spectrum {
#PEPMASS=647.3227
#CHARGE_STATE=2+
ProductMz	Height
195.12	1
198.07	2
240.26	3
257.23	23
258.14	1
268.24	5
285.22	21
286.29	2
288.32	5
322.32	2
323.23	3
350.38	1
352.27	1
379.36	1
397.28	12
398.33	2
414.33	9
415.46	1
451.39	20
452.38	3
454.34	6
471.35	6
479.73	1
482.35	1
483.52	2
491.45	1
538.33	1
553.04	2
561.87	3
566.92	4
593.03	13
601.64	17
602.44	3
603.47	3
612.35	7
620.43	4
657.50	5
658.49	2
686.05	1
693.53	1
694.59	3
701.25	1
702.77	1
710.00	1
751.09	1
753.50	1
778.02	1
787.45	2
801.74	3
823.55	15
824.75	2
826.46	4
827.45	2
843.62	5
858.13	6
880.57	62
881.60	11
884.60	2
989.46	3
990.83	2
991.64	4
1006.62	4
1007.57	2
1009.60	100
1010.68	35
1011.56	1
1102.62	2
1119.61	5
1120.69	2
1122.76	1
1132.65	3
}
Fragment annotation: {"y2 +IR": 288.32, "y3 +Y": 451.39, "y5 +WW": 823.55, "y6 +G": 880.57, "y7 +E": 1009.60, "y8 2+ +L": 561.87, "b2 +[Carbamidomethyl]-NL": 285.22, "b3 +E": 414.33, "b4 +G": 471.35, "b5 +W": 657.50, "b6 +W": 843.62, "b7 +Y": 1006.62, "b8 +I": 1119.61, "y4-NH3": 620.43, "y7-H2O": 991.64, "b2-NH3": 268.24, "b3-NH3": 397.28, "b4-NH3": 454.34, "b6-NH3": 826.46, "b7-NH3": 989.46, "b8-NH3": 1102.62, "a2": 257.23, "b3-NH3 isotope": 398.33, "b3 isotope": 415.46, "y3 isotope": 452.38, "b5 isotope": 658.49, "b6-NH3 isotope": 827.45, "y6 isotope": 881.60, "b7 isotope": 1007.57, "y7 isotope": 1010.68, "b8 isotope": 1120.69}
Sequence: [Carbamidomethyl]-NLEGWWYIR (prob. 75%)
Neutral mass: 1292.631 Da

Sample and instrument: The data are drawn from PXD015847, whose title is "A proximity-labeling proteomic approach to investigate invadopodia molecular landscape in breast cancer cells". Sample organism: Homo sapiens. Proteins were cut into peptides with trypsin. Instrument of acquisition: LTQ Orbitrap Velos. Fragment masses are of low resolution, good to about 0.5 m/z.